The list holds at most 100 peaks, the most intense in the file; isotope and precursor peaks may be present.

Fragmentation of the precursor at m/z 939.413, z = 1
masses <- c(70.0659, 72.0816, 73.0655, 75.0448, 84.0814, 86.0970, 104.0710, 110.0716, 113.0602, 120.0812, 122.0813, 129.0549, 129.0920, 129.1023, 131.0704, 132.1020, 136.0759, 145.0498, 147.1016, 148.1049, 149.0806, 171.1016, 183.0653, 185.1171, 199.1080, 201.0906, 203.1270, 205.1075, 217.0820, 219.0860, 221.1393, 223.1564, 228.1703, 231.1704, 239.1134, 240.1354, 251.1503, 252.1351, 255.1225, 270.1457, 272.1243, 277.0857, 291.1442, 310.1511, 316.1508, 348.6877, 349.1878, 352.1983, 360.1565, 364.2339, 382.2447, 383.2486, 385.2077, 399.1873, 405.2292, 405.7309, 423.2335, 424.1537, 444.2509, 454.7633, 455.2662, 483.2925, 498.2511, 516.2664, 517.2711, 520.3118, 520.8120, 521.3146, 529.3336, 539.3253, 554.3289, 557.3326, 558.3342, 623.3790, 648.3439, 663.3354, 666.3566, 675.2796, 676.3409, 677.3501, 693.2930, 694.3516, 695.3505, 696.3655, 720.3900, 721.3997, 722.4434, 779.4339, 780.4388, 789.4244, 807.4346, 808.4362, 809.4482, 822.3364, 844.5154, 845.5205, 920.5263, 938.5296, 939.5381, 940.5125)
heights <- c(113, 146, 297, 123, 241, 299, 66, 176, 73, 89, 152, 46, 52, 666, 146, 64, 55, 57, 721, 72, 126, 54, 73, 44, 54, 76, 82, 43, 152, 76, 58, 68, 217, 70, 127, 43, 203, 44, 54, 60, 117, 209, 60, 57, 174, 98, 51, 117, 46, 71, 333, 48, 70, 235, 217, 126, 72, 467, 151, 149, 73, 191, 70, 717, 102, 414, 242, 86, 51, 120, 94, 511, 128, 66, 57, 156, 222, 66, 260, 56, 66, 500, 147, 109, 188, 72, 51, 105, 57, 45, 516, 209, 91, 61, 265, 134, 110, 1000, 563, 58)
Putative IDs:
  M[+15.9949]EFPTAEV (0.99)
Modifications: oxidation on M1; Theoretical neutral mass: 938.4055 Da; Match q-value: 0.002; Protein: Zinc finger SWIM domain-containing protein 1 (ZSWIM1, Q9BR11); Residues: 159-166; Residues the ladder does not order: M1-E2, P4-A6
Annotation: 516.2664 (y5), 424.1537 (b3), 277.0857 (b2), 663.3354 (y6), 72.0816 (immonium V), 70.0659 (immonium P), 517.2711 (y5 iso1), 120.0812 (immonium F), 498.2511 (y5-H2O), 693.2930 (b6), 675.2796 (b6-H2O), 822.3364 (b7), 360.1565 (b3-CH4SO)

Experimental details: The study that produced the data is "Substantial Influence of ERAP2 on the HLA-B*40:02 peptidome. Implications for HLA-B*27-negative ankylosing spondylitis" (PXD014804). Organism(s): Homo sapiens. No protease was added before measurement. Fragmentation was carried out by HCD, with Q Exactive as the instrument.